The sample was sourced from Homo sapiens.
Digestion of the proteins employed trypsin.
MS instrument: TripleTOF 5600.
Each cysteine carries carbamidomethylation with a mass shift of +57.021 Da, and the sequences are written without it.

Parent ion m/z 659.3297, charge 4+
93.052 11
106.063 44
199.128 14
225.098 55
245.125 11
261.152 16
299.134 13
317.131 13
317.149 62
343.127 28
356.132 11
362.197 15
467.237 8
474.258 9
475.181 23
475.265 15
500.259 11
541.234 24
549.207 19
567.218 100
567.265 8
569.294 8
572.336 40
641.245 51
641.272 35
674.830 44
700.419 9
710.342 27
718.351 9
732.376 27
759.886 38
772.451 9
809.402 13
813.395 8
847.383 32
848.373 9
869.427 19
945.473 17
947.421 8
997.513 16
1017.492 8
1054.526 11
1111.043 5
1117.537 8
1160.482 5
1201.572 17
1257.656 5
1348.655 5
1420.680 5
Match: GLPFTATAEEVVAFFGQHCPITGGK
Estimated confidence: 90%
Other contenders: nothing close
PTMs: only the fixed ones
Molecular formula: C120H180N30O35S
Error: -1.9 ppm
Explained intensity: 28%
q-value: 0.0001
Protein match: Epithelial splicing regulatory protein 1 (ESRP1, Q6NXG1)
Precursor neutral mass: 2633.290 Da
Fragment matches:
261.152 y3
362.197 y4
572.336 y6
732.376 y7
869.427 y8
1054.526 y10
1201.572 y11
1348.655 y12
674.830 y12++
710.342 y13++
759.886 y14++
809.402 y15++
1017.492 b10